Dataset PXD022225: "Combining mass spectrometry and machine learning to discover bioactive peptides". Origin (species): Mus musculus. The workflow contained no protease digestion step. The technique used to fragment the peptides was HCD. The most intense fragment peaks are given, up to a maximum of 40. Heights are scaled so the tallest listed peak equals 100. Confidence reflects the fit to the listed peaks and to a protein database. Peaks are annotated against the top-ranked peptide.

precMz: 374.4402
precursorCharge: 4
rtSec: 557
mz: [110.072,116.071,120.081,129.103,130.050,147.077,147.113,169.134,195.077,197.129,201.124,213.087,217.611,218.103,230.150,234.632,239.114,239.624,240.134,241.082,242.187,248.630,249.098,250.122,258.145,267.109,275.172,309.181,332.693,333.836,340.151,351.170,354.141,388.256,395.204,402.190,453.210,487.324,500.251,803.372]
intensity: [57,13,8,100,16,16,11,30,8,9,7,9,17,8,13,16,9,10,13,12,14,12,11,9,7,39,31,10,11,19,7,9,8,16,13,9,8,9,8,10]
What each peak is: 110.072: imm H; 239.114: a2; 239.624: b4-H2O++; 248.630: b4++; 249.098: b2-H2O; 250.122: y2; 267.109: b2; 333.836: y9+++; 351.170: y3; 354.141: internal SEH; 395.204: b3; 402.190: y7++; 453.210: internal VSEH; 500.251: y9++; 803.372: y7
Possible identities:
- HEKTPVSEHVTKC (very high)
Modifications: none
Elemental formula: C63H103N19O21S
Calculated mass: 1493.7297 Da
Precursor error: +1.4 ppm
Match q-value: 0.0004
Protein match: Albumin (Alb, P07724)
Taxon: Mus musculus